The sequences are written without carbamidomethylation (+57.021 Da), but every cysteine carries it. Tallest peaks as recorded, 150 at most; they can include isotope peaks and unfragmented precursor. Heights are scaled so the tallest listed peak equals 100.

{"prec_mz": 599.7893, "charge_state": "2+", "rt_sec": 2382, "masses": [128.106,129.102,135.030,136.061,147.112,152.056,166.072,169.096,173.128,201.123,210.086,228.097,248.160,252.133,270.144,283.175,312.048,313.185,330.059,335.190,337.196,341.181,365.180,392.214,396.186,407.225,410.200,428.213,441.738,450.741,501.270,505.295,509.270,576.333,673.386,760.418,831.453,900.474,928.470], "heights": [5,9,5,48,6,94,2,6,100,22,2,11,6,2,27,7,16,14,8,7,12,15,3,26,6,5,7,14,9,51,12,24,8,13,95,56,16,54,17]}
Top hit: SLS[Phospho]ASPALGSTK
Conf.: firm
Modified residues: phosphorylation on S3
Molecular formula: C47H84N13O21P
Calculated mass: 1197.5642 Da
Backbone bonds with an ion: 10 of 11
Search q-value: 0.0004
Taxon: Homo sapiens
Residues whose order the peaks leave open: S1-L2
Labelled peaks: 129.10 y1-H2O, 147.11 y1, 169.10 internal PA, 173.13 a2, 201.12 b2, 248.16 y2, 270.14 b3-H3PO4, 335.19 y3, 337.20 y7²⁺, 341.18 b4-H3PO4, 392.21 y4, 407.23 y9-H2O²⁺, 428.21 b5-H3PO4, 450.74 y10-H3PO4²⁺, 505.30 y5, 576.33 y6, 673.39 y7, 760.42 y8, 831.45 y9, 900.47 y10-H3PO4

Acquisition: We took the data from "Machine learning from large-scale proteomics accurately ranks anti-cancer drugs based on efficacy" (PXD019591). This one is from Homo sapiens. Conditions of this sample: material: cancer cell line. Protein cleavage by trypsin. The spectra were recorded on Q Exactive Plus.